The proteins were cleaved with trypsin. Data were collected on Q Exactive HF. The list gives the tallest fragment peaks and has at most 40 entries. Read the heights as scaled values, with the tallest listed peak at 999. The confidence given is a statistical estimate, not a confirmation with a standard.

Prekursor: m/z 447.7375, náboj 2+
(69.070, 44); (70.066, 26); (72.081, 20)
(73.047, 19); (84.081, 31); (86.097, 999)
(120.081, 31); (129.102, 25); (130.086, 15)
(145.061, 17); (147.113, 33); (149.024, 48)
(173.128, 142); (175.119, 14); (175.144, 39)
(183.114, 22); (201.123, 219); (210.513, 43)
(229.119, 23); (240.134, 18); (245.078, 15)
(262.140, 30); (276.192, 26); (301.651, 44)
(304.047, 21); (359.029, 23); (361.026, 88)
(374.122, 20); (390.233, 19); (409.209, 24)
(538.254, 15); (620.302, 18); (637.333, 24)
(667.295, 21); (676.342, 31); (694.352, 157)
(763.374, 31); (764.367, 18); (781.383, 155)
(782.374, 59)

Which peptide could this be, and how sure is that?
SIREFDK (fairly confident, 85%)

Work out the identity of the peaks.
84.08: immonium K-NH3; 86.10: immonium L/I; 120.08: immonium F; 129.10: y1-H2O+; 130.09: y1-NH3+; 147.11: y1+; 173.13: a2+; 183.11: b2-H2O+; 201.12: b2+; 262.14: y2+; 409.21: y3+; 538.25: y4+; 676.34: y5-H2O+; 694.35: y5+

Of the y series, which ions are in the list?
y1, y2, y3, y4 and y5.

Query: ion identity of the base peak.
The annotation at m/z 86.097 is immonium L/I, which stands for the immonium ion of leucine or isoleucine.

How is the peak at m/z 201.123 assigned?
m/z 201.123 is identified as b2+, representing the first 2 residues (SI), charge 1+.

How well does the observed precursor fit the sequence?
Compared with the calculated m/z (447.7376), the error amounts to -0.3 ppm.